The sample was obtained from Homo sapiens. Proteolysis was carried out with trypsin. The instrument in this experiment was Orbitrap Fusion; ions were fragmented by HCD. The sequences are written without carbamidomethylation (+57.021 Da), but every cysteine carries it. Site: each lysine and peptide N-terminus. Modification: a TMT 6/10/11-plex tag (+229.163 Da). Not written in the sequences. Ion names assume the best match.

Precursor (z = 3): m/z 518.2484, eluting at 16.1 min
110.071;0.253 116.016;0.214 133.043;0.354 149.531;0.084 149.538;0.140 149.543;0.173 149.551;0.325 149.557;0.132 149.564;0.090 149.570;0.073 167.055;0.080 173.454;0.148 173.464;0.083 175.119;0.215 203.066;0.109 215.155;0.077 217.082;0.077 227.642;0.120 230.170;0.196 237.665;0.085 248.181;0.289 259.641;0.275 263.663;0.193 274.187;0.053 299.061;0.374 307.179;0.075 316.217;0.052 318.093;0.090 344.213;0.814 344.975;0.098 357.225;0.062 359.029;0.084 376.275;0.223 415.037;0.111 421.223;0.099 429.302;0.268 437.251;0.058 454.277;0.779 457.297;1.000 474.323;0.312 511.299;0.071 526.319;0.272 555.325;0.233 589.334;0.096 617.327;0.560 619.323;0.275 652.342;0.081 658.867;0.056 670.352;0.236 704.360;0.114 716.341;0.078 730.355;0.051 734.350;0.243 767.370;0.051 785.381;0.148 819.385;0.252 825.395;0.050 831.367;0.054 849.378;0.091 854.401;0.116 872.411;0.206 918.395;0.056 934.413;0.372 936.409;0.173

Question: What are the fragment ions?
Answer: y1 +R = 175.119; y2 +V = 274.187; y3 +M[Oxidation] = 421.223; y4^2+ +P = 259.641; y5 +T = 619.323; y6 +D = 734.350; y7 +D = 849.378; y8 +S = 936.409; b1 +N = 344.213; b2 +L = 457.297; b3 +C = 617.327; b4 +S = 704.360; b5 +D = 819.385; b6 +D = 934.413; y3-CH4SO = 357.225; y4-CH4SO = 454.277; y4-CH4SO^2+ = 227.642; y5-CH4SO = 555.325; y6-CH4SO = 670.352; y6-H2O = 716.341; y7-CH4SO = 785.381; y7-H2O = 831.367; y8-CH4SO = 872.411; y8-H2O = 918.395; a1 = 316.217; a2 = 429.302; a3 = 589.334; internal SD = 203.066; internal DT = 217.082; internal SDD = 318.093; imm C(cam) = 133.043; whole tag = 230.170

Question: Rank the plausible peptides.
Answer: NLCSDDTPM[Oxidation]VR [99%]